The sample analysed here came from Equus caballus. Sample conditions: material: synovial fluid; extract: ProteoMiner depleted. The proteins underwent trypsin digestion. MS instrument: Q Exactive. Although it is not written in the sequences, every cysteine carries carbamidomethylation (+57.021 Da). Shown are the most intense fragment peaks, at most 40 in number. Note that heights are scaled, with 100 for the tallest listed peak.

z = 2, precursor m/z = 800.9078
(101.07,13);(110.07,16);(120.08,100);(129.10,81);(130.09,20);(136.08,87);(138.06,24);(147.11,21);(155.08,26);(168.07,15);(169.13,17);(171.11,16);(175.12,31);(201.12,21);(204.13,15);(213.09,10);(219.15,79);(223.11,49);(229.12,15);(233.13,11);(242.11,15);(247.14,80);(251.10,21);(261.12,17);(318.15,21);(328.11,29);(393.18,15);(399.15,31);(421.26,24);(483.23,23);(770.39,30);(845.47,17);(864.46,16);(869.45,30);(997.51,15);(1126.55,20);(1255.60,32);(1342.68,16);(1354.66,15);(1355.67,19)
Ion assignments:
ion	m/z
y1	175.12
y3	421.26
y6	770.39
y7	869.45
y8	997.51
y9	1126.55
y10	1255.60
y11	1354.66
b2	247.14
a2	219.15
int. VE-CO	201.12
int. VE	229.12
imm Q	101.07
imm F	120.08
imm Y	136.08
y11 isotope	1355.67
Likeliest peptide: VFVEEQVYADFVR
Match probability: 99%
Molecular formula: C75H109N17O22; Calculated mass: 1599.7933 Da; Error: +4.8 ppm; Explained intensity: 53%; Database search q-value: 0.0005; Protein match: Retinaldehyde dehydrogenase 3 (ALDH1A3, A0A9L0SS01); Position in protein: 393-405; Measured neutral mass: 1599.801 Da